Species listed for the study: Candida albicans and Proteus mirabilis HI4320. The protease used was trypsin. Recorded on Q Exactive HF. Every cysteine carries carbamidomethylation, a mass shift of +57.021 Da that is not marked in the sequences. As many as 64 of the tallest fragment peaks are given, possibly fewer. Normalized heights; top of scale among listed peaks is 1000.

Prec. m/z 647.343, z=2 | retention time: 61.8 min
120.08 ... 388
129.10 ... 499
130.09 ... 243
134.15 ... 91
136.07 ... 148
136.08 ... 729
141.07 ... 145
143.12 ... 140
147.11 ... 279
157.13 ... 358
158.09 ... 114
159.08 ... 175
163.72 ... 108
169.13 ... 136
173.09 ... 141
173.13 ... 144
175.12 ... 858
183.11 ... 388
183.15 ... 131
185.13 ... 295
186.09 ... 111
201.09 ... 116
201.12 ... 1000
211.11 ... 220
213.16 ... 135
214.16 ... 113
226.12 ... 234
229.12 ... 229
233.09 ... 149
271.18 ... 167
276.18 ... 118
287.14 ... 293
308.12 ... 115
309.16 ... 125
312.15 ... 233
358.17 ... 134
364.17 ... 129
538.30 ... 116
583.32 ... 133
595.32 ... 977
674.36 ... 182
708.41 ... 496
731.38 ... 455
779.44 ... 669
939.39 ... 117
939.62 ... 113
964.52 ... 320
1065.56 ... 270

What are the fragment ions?
201.12 (a2); 595.32 (y5); 175.12 (y1); 136.08 (imm Y); 779.44 (y7); 708.41 (y6); 157.13 (internal AI-CO); 964.52 (y9); 185.13 (internal AI); 287.14 (internal TGQ); 1065.56 (y10); 312.15 (b3-H2O); 229.12 (b2); 211.11 (b2-H2O); 159.08 (internal TG); 271.18 (y2-NH3); 141.07 (internal TG-H2O); 358.17 (internal TGQA); 538.30 (y4); 308.12 (internal GSY); 158.09 (y1-NH3); 186.09 (internal GQ)

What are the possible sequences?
{"EVTGQAIGSYIR": "99%"}

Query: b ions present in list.
b2.

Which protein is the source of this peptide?
Right origin-binding protein (rob, B4EY53, Proteus mirabilis), residues 44 to 55.